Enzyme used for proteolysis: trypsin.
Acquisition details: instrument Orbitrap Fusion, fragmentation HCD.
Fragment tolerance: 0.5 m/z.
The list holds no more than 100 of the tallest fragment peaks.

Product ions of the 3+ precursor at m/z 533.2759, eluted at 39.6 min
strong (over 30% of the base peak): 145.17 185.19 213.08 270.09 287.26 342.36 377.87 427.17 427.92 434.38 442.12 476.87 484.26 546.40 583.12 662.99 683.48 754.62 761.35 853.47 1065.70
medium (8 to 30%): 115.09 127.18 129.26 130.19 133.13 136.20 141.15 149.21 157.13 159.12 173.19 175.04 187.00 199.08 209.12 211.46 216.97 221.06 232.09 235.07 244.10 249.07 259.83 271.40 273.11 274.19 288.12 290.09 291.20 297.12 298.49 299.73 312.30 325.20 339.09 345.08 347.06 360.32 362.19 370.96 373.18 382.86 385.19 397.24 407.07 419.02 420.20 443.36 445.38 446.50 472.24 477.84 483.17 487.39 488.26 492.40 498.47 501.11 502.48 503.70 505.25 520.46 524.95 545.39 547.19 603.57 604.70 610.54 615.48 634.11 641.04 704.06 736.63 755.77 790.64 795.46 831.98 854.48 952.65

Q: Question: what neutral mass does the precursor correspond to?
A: It comes to 1596.806 Da, via (m/z − 1.00728) × 3.

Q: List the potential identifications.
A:
#1 SGEC[+57.0215]VLVVAHGNSLR | 99%

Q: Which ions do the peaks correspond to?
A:
| m/z | ion |
|---|---|
| 127.18 | b2-H2O |
| 145.17 | b2 |
| 274.19 | b3 |
| 342.36 | y6²⁺ |
| 377.87 | y7²⁺ |
| 427.17 | y8²⁺ |
| 434.38 | b4 |
| 476.87 | y9²⁺ |
| 546.40 | y5 |
| 583.12 | y11²⁺ |
| 662.99 | y12²⁺ |
| 683.48 | y6 |
| 754.62 | y7 |
| 755.77 | y7 M+1 |
| 853.47 | y8 |
| 854.48 | y8 M+1 |
| 952.65 | y9 |
| 1065.70 | y10 |

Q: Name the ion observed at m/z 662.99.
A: At m/z 662.99 the ion is y12²⁺, which denotes the last 12 residues (CVLVVAHGNSLR), charge 2+.

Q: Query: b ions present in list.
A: b2, b3 and b4.

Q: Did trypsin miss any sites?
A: No missed cleavages.